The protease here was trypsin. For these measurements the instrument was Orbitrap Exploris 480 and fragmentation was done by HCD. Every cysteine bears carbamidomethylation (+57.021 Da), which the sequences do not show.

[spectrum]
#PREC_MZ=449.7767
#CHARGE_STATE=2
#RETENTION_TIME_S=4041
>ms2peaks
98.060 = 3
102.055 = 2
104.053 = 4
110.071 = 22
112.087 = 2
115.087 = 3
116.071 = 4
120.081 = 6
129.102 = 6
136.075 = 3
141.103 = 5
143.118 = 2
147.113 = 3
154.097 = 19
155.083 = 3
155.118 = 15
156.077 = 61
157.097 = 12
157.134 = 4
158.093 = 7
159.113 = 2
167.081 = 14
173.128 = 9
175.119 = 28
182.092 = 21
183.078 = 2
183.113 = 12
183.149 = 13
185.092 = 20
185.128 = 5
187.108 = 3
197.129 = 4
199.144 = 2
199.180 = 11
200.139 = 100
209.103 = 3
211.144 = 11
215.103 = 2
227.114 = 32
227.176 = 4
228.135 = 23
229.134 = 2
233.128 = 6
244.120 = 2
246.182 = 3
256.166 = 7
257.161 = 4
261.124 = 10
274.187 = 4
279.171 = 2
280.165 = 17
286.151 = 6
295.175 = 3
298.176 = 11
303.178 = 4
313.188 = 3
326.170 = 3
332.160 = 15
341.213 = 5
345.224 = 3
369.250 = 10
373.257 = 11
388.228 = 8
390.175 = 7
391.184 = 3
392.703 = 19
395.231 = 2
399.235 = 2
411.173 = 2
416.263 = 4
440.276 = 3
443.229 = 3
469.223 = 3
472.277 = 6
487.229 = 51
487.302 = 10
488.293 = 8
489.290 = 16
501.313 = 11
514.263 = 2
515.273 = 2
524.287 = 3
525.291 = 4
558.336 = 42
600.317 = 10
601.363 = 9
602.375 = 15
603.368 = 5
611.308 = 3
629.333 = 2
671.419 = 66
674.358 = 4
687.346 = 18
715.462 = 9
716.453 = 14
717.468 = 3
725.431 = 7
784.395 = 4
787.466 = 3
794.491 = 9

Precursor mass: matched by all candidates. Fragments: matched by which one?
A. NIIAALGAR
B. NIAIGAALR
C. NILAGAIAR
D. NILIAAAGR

Answer: A
In terms of matched b and y ions, the counts are 8 for A, 4 for B, 6 for C and 6 for D.

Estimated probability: 99%
Ion assignments:
y1 175.119
y3 303.178
y4 416.263
y5 487.302
y6 558.336
y7 671.419
b2 228.135
b3 341.213
y1-NH3 158.093
y2-NH3 229.134
y3-NH3 286.151
y4-NH3 399.235
b4-NH3 395.231
a2 200.139
internal IAA 256.166
internal AALG 313.188
internal IIAA 369.250
Imm-R-NH3 112.087